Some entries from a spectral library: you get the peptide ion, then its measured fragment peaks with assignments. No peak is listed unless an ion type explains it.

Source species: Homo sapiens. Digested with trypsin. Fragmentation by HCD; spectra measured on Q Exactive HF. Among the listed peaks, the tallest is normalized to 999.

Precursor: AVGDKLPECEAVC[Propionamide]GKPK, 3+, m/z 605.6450
129.10 (I=999) = y1-H2O
130.09 (I=168) = y1-NH3
143.12 (I=982) = a2
147.11 (I=294) = y1
171.11 (I=380) = b2
244.16 (I=527) = y2
301.15 (I=183) = GDK internal
414.23 (I=474) = GDKL internal
429.28 (I=150) = y4
584.34 (I=200) = b6
603.33 (I=695) = y5
616.29 (I=132) = y11++
702.40 (I=260) = y6
773.43 (I=204) = y7
822.91 (I=141) = y15++
1042.48 (I=133) = b10
1113.52 (I=236) = b11
1231.58 (I=552) = y11
Match probability: 0.90

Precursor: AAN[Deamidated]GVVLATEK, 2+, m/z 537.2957
84.08 (I=32) = imm. K-NH3
86.10 (I=44) = imm. L/I
115.09 (I=999) = a2
129.10 (I=86) = y1-H2O
130.09 (I=34) = y1-NH3
143.08 (I=565) = b2
145.06 (I=97) = N[Deamidated]G-CO internal
147.11 (I=99) = y1
157.10 (I=18) = GV internal
171.15 (I=39) = VV-CO internal
173.06 (I=61) = N[Deamidated]G internal
185.13 (I=18) = LA internal
185.16 (I=22) = VL-CO internal
187.07 (I=39) = AN[Deamidated] internal
199.14 (I=36) = VV internal
213.16 (I=41) = VL internal
244.09 (I=64) = AN[Deamidated]G internal
256.16 (I=19) = GVV internal
258.11 (I=20) = b3
258.14 (I=57) = y2-H2O
272.12 (I=225) = N[Deamidated]GV internal
276.15 (I=67) = y2
284.20 (I=22) = VLA internal
315.13 (I=26) = b4
343.16 (I=61) = AN[Deamidated]GV internal
359.19 (I=18) = y3-H2O
371.19 (I=104) = N[Deamidated]GVV internal
377.20 (I=209) = y3
415.22 (I=18) = LATE internal
430.23 (I=60) = y4-H2O
448.24 (I=269) = y4
543.31 (I=34) = y5-H2O
561.32 (I=365) = y5
642.38 (I=28) = y6-H2O
660.39 (I=470) = y6
759.46 (I=78) = y7
816.48 (I=78) = y8
913.50 (I=22) = y9-H2O
931.50 (I=188) = y9
Match probability: 0.99

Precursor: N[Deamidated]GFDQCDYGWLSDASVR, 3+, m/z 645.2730
136.08 (I=176) = imm. Y
159.09 (I=532) = imm. W
173.13 (I=65) = LS-CO internal
175.12 (I=132) = y1
201.12 (I=107) = LS internal
263.10 (I=39) = FD internal
361.22 (I=72) = y3
432.26 (I=469) = y4
435.15 (I=49) = b4
462.13 (I=42) = DQCD internal
547.28 (I=225) = y5
634.31 (I=999) = y6
666.22 (I=40) = b6
729.38 (I=42) = y7-H2O
747.40 (I=415) = y7
781.25 (I=48) = b7
933.48 (I=57) = y8
983.32 (I=54) = b9-H2O
990.50 (I=67) = y9
1001.34 (I=62) = b9
1187.40 (I=42) = b10
Match probability: 0.95